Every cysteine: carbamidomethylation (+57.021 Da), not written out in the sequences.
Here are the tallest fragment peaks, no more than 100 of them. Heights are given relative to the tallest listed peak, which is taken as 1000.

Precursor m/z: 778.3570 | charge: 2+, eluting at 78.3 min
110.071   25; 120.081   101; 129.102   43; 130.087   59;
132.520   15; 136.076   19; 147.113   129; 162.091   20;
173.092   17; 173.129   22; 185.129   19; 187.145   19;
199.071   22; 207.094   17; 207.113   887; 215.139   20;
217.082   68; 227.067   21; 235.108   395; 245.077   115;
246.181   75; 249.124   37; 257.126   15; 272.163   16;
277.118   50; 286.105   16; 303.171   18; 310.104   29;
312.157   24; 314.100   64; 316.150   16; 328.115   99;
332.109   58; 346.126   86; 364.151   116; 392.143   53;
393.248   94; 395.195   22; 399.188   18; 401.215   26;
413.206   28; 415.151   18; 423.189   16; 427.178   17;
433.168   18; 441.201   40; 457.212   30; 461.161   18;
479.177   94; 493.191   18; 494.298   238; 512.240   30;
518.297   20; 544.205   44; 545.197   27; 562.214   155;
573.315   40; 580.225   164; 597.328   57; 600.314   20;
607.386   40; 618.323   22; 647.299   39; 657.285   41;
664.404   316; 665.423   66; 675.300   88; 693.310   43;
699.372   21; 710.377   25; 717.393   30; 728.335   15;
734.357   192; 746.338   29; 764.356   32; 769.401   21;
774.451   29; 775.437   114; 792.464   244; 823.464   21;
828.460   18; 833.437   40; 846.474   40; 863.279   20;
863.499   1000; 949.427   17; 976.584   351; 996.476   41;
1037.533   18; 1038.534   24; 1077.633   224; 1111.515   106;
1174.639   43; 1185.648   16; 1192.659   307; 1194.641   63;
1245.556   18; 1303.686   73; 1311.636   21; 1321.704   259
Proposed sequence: DESIDYVPMLDMK
ID confidence: 90%
Modified residues: none
Calculated monoisotopic mass: 1554.6946 Da
Error: +3.1 ppm
Matched intensity: 12%
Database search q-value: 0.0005
Source protein: Platelet-derived growth factor receptor beta (Pdgfrb, P05622)
Protein positions: 745-757
Ion assignments: {"y1-H2O": 129.10, "y1-NH3": 130.09, "immonium Y": 136.08, "y1": 147.11, "a2": 217.08, "b2-H2O": 227.07, "b2": 245.08, "b3-H2O": 314.10, "b3": 332.11, "b4-H2O": 427.18, "y6": 734.36, "y7": 833.44, "y9": 1111.52, "y11": 1311.64}
Further peaks fit a co-eluting peptide: SFEDTIAQGITFVK (2+, m/z 778.41): b2 235.11, y2 246.18, b3 364.15, y3 393.25, b4 479.18, y4 494.30, b5 580.23, y5 607.39, y6 664.40, b6 693.31, y7 792.46, y8 863.50, b9 949.43, y9 976.58, y10 1077.63, y11 1192.66, y12 1321.70

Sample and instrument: The sample derives from Mus musculus. The sample: material: primary myoblasts; genotype: floxed control (Tnf flox); time: 2 days differentiation; extract: cytoplasmic protein fraction. Cleavage enzyme: trypsin. These are HCD spectra acquired on Orbitrap Exploris 480.